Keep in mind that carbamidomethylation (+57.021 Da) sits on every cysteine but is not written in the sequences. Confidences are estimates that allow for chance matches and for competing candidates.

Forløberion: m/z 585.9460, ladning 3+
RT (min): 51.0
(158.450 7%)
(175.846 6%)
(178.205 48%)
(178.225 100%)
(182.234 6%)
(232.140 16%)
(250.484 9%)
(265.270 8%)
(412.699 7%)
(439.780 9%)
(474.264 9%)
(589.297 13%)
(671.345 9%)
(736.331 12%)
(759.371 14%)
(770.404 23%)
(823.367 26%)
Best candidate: VK[+114.0429]GEEIYSM[+15.9949]DEGIR, good
Calculated monoisotopic mass: 1754.8145 Da | Share of listed intensity explained: 26% | Cleavages seen: 5 of 13 | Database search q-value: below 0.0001 | Protein: Importin-9 (IPO9, Q96P70) | Taxon: Homo sapiens | Precursor neutral mass: 1754.816 Da | Residues the ladder does not order: V1-I6, E11-R14
Identified fragments: 474.264 is y4, 589.297 is y5, 736.331 is y6, 770.404 is b6, 823.367 is y7

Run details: Taxonomy: Homo sapiens. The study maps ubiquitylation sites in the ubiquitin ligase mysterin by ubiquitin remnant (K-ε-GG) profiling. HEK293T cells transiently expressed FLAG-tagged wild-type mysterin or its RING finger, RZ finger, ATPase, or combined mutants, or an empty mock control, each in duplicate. Sample conditions: strain: HEK293T; material: cells; extract: K-ε-GG ubiquitin remnant peptide enrichment. The proteins underwent trypsin digestion. Note that the data were acquired on Orbitrap Fusion Lumos with HCD fragmentation.